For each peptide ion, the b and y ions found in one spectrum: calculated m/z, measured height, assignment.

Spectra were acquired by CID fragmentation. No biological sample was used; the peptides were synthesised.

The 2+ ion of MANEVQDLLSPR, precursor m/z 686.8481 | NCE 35
272.172,"20" y2;
317.128,"1" b3;
350.703,"1" y6^2;
359.204,"1" y3;
446.170,"1" b4;
464.267,"1" y8^2;
472.288,"34" y4;
528.788,"1" y9^2;
545.239,"1" b5;
585.372,"1" y5;
585.809,"1" y10^2;
621.328,"1" y11^2;
673.297,"1" b6;
700.399,"23" y6;
828.457,"1" y7;
901.408,"100" b8;
927.526,"1" y8;
1014.492,"1" b9;
1056.568,"1" y9;
1101.525,"9" b10;
1170.611,"1" y10;
1198.577,"9" b11

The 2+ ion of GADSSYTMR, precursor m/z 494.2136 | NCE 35
175.119,"5" y1;
244.093,"14" b3;
306.159,"9" y2;
329.155,"1" y5^2;
331.125,"24" b4;
407.207,"28" y3;
418.157,"43" b5;
430.184,"48" y7^2;
465.703,"4" y8^2;
570.270,"100" y4;
581.220,"10" b6;
657.302,"58" y5;
682.268,"4" b7;
744.334,"29" y6;
813.308,"5" b8;
859.361,"32" y7

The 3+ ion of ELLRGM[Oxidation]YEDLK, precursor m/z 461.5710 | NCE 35
147.113,"1" y1;
188.116,"1" y3^2;
243.134,"1" b2;
256.663,"1" b4^2;
260.197,"12" y2;
285.174,"1" b5^2;
334.169,"5" y5^2;
356.218,"1" b3;
375.224,"3" y3;
407.686,"5" y6^2;
436.197,"17" y7^2;
440.223,"1" b7^2;
504.266,"9" y4;
512.319,"1" b4;
514.247,"100" y8^2;
562.258,"7" b9^2;
569.341,"1" b5;
570.790,"10" y9^2;
618.800,"1" b10^2;
627.332,"1" y10^2;
667.330,"24" y5;
716.376,"1" b6;
814.365,"1" y6;
871.387,"7" y7

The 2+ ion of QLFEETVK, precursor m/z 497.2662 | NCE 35
147.113,"7" y1;
242.150,"14" b2;
246.181,"9" y2;
303.161,"1" y5^2;
347.229,"35" y3;
376.695,"100" y6^2;
389.218,"4" b3;
433.237,"2" y7^2;
476.271,"97" y4;
518.261,"1" b4;
605.314,"79" y5;
647.304,"1" b5;
748.351,"15" b6;
752.383,"69" y6;
847.420,"2" b7;
865.467,"1" y7

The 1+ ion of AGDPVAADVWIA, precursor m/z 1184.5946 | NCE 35
341.146,"1" b4;
440.214,"1" b5;
488.287,"1" y4;
511.251,"1" b6;
582.288,"4" b7;
603.314,"1" y5;
674.351,"1" y6;
697.315,"6" b8;
745.388,"1" y7;
796.384,"36" b9;
844.456,"1" y8;
941.509,"4" y9;
982.463,"59" b10;
1056.536,"1" y10;
1095.547,"100" b11

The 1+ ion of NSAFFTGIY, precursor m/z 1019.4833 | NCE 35
295.165,"1" y2;
352.187,"1" y3;
420.188,"2" b4;
453.234,"3" y4;
567.256,"7" b5;
600.303,"8" y5;
668.304,"10" b6;
725.325,"10" b7;
747.371,"6" y6;
818.408,"2" y7;
838.409,"100" b8;
905.440,"1" y8

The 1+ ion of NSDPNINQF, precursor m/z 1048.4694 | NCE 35
408.188,"4" y3;
414.162,"1" b4;
521.272,"2" y4;
528.205,"2" b5;
635.315,"2" y5;
641.289,"67" b6;
732.367,"100" y6;
755.332,"25" b7;
847.394,"22" y7;
883.390,"62" b8;
934.427,"8" y8